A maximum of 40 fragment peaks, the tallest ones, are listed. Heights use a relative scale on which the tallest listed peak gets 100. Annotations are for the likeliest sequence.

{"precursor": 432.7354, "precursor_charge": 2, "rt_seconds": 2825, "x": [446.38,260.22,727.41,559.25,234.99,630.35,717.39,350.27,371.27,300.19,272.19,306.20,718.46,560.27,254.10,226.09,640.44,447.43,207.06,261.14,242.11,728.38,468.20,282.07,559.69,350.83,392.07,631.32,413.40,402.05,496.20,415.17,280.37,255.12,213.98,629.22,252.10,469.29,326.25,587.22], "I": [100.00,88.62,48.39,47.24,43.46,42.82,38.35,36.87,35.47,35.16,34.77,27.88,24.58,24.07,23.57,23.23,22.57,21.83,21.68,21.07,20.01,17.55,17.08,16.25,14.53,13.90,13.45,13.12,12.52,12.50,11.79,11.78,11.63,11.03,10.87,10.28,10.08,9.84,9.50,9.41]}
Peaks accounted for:
260.22,y2
446.38,y3
559.25,y4
280.37,y4^2
630.35,y5
717.39,y6
234.99,b2
306.20,b3
587.22,b5-H2O
207.06,a2
447.43,y3 M+1
631.32,y5 M+1
Top candidate: M[Oxidation]SALWLK - 0.99
Theoretical neutral mass: 863.4575 Da
Precursor error: -1.5 ppm
Share of listed intensity explained: 46%
Cleavages seen: 5 of 6
Neutral mass: 863.456 Da

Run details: Species: Arabidopsis thaliana. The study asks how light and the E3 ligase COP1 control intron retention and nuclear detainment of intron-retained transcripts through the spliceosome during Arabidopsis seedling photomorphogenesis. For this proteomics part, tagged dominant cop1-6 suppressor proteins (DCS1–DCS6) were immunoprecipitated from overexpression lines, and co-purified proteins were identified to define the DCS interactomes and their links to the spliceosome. Sample details: genotype: DCS6 overexpression (YFP tag); treatment: immunoprecipitation bait DCS6 (YFP tag). Enzyme used for proteolysis: trypsin. How were the spectra acquired? On Orbitrap Fusion, using HCD. The fragment scans are low resolution (about ±0.5 m/z).